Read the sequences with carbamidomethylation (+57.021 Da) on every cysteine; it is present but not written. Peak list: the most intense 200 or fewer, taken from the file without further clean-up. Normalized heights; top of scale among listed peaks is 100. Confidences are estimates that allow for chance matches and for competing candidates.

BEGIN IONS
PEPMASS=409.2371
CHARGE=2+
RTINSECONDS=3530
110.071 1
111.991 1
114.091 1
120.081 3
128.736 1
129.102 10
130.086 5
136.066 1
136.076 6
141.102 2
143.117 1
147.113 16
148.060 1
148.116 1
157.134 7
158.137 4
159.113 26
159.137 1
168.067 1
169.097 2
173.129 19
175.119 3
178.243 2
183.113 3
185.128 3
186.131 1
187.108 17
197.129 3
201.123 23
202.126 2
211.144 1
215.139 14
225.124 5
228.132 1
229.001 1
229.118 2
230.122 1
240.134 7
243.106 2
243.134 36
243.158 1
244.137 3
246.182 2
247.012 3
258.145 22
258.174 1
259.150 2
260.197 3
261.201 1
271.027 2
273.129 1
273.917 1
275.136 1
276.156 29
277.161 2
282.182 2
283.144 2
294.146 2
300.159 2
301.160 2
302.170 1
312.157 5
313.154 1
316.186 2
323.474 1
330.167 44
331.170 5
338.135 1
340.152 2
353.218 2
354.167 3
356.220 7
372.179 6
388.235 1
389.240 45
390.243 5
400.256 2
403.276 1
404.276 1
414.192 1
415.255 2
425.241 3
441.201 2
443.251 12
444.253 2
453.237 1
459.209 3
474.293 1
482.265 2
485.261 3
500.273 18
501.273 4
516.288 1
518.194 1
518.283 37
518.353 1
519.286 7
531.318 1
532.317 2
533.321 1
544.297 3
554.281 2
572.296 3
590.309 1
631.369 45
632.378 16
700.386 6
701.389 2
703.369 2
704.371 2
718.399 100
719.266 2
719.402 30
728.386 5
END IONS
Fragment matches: y1 +K 147.113; y2 +E 276.156; y3 +L 389.240; y4 +E 518.283; y5 +I 631.369; y5++ 316.186; y6 +S 718.399; b2 +VS 187.108; y1-H2O 129.102; y1-NH3 130.086; y2-H2O 258.145; y4-H2O 500.273; y6-H2O 700.386; b2-H2O 169.097; b3-H2O 282.182; a2 159.113; internal-SI-CO 173.129; internal-SI-H2O 183.113; internal-SI 201.123; internal-IE-CO 215.139; internal-IE-H2O 225.124; internal-IE 243.134; internal-SIE-H2O 312.157; internal-SIE 330.167; internal-ELE-H2O 354.167; internal-IEL 356.220; internal-ELE 372.179; internal-SIEL 443.251; internal-IELE 485.261; y1 13C 148.116; internal-SI 13C 202.126; internal-IE 13C 244.137; y2-H2O 13C 259.150; y2 13C 277.161; internal-SIE 13C 331.170; y3 13C 390.243; internal-SIEL 13C 444.253; y4-H2O 13C 501.273; y4 13C 519.286; y5 13C 632.378; y6-H2O 13C 701.389; y6 13C 719.402
Candidates:
* VSIELEK (0.99)
Mods: none | Molecular formula: C36H64N8O13 | Error: +0.4 ppm

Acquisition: In terms of species, the sample is from Caenorhabditis elegans. Conditions of this sample: material: whole body; genotype: wild type; treatment: Escherichia coli OP50 (control); time: 12 h post L4 (young adult); medium: peptone-free medium plates. The protease used was trypsin. Fragmentation: HCD; instrument: Orbitrap Fusion Lumos.